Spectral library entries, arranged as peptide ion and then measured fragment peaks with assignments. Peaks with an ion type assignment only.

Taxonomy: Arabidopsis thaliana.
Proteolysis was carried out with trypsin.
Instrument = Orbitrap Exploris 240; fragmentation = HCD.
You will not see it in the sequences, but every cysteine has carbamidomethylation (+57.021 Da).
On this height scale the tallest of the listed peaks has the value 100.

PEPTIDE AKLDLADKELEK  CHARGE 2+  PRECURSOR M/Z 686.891
129.103 100 y1-H2O
130.087 9 y1-NH3
147.113 27 y1
200.139 22 b2
258.147 7 y2-H2O
295.216 5 b3-H2O
313.225 8 b3
428.251 5 b4
518.276 4 y4
587.321 8 y10++
761.408 5 y6
945.523 6 y8
984.534 5 b9
1060.556 12 y9
1173.636 17 y10
Match probability: 99%

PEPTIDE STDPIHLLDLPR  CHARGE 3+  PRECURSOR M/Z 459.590
110.072 100 imm(H)
158.093 14 y1-NH3
161.093 43 a2
171.077 20 b2-H2O
175.120 83 y1
189.088 24 b2
385.259 20 y3
432.261 41 y7++
500.274 15 y4
537.329 17 y9++
613.373 23 y5
726.448 36 y6
863.506 16 y7
Match probability: 99%

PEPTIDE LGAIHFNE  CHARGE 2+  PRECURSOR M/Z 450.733
110.071 73 imm(H)
120.081 100 imm(F)
130.050 12 y1-H2O
143.118 97 a2
148.061 22 y1
171.113 69 b2
242.150 15 b3
322.188 17 int(AIH)
379.210 50 int(GAIH)
399.176 7 int(HFN)
409.168 6 y3
469.257 7 int(AIHF)
492.298 6 b5
529.206 9 y4-NH3
546.230 44 y4
641.312 17 y5-H2O
659.315 8 y5
713.322 6 y6-NH3
730.349 15 y6
769.372 7 y7-H2O
770.348 23 y7-NH3
787.376 75 y7
Match probability: 99%

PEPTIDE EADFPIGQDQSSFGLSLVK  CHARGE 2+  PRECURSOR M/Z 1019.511
120.081 85 imm(F)
129.103 23 y1-H2O
130.087 13 y1-NH3
143.119 5 int(IG-CO)
147.113 24 y1
171.113 6 int(IG)
173.093 7 a2
183.077 17 b2-H2O
183.150 71 int(PI-CO)
201.088 6 b2
201.125 8 int(LS)
211.145 26 int(PI)
217.135 4 int(FP-CO)
235.110 13 int(SF)
245.130 6 int(FP)
246.183 20 y2
263.104 5 int(DF)
268.167 16 int(PIG)
298.105 59 b3-H2O
316.115 55 b3
359.266 8 y3
360.159 5 int(DFP)
396.225 12 int(PIGQ)
435.189 19 a4
445.172 16 b4-H2O
446.301 25 y4
463.187 14 b4
511.250 11 int(PIGQD)
542.226 6 b5-H2O
560.234 20 b5
616.404 21 y6
673.326 7 b6
763.470 13 y7
779.419 5 y15-H2O++
779.917 6 y15-NH3++
788.428 86 y15++
850.513 15 y8
861.957 16 y16++
937.547 20 y9
973.445 6 b9
1048.559 5 y10-NH3
1065.589 22 y10
1180.629 31 y11
1291.644 7 y12-NH3
1308.685 16 y12
1348.683 9 y13-NH3
1365.706 100 y13
1478.781 17 y14
1575.841 65 y15
Match probability: 99%

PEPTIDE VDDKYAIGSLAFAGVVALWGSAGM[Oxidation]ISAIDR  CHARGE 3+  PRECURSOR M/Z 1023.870
120.081 38 imm(F)
136.076 25 imm(Y)
159.077 6 int(SA)
159.092 45 imm(W)
175.120 24 y1
201.126 5 int(SL)
228.135 8 int(AGV)
256.168 5 int(GVV)
276.135 6 int(FAG)
290.147 18 y2
327.205 6 int(AGVV)
329.184 5 y6-NH3++
403.230 9 y3
458.233 4 b4
474.267 13 y4
561.301 24 y5
567.301 6 b11++
621.287 7 b5
640.310 8 y12++
640.825 8 b12++
674.382 15 y6
676.352 7 b13++
692.330 15 b6
695.857 9 b14-H2O++
704.863 15 b14++
745.397 4 b15-H2O++
754.398 15 b15++
805.412 20 b7
814.443 24 y8-CH4SO
821.420 9 y7
830.434 7 b17-H2O++
862.428 5 b8
878.445 41 y8
885.483 12 y9-CH4SO
949.472 24 b9
972.512 15 y10-CH4SO
1029.537 48 y11-CH4SO
1036.510 33 y10
1044.544 5 b10-H2O
1062.541 6 b10
1093.534 100 y11
1133.589 16 b11
1279.615 56 y12
1328.702 10 y13-CH4SO
1351.705 9 b13
1392.696 22 y13
1408.721 13 b14
1507.791 10 b15
1562.815 6 y15
Match probability: 99%